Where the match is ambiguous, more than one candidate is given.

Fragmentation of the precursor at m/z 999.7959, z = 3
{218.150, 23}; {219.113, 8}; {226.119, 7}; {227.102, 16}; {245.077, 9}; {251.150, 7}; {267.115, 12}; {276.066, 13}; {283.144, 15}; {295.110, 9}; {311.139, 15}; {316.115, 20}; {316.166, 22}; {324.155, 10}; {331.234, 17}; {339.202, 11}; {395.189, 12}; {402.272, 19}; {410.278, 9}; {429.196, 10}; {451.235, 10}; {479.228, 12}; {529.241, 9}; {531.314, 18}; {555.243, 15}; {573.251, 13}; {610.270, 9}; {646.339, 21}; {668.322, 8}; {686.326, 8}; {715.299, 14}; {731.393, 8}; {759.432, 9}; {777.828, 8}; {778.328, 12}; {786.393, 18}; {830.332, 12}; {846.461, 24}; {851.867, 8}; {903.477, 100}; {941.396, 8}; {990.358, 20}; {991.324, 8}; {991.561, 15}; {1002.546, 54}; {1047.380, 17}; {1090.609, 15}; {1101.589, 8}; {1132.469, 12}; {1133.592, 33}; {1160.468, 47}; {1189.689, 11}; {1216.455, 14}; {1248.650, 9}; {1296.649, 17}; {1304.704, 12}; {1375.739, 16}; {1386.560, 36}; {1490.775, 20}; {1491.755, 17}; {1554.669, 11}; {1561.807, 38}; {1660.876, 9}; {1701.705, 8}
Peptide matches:
1) GLC(+57.02)N(+0.98)GEYDHLPEPAFYMVGSIDEAIAK, probability 90%
Chemical formula: C133H197N31O44S2
Share of listed intensity explained: 65%
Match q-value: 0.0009
Fragment ions:
m/z 218.150: y2
m/z 219.113: AF internal
m/z 227.102: PE internal
m/z 245.077: DE internal
m/z 251.150: HL internal
m/z 267.115: YM-28 internal
m/z 276.066: C(+57.02)N(+0.98) internal
m/z 283.144: FY-28 internal
m/z 295.110: YM internal
m/z 311.139: FY internal
m/z 316.115: DEA internal
m/z 316.166: PAF internal
m/z 324.155: PEP internal
m/z 331.234: y3
m/z 395.189: PEPA internal
m/z 402.272: y4
m/z 429.196: IDEA internal
m/z 479.228: PAFY internal
m/z 529.241: YDHL internal
m/z 531.314: y5
m/z 610.270: PAFYM internal
m/z 646.339: y6
m/z 759.432: y7
m/z 777.828: b14(2+)
m/z 778.328: b14(2+)+i
m/z 846.461: y8
m/z 903.477: y9
m/z 1002.546: y10
m/z 1047.380: b9
m/z 1132.469: a10
m/z 1133.592: y11
m/z 1160.468: b10
m/z 1296.649: y12
m/z 1386.560: b12
m/z 1701.705: b15

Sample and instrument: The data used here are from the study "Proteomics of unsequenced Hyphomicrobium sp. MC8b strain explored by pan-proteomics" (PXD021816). Species of origin: Hyphomicrobium sp. MC8b. Experimental condition: strain: MC8b; material: cells; medium: mineral minimal medium; time: exponential phase; genome: PRJEB40967. Digestion of the proteins employed trypsin. Mass spectrometer: Q Exactive HF.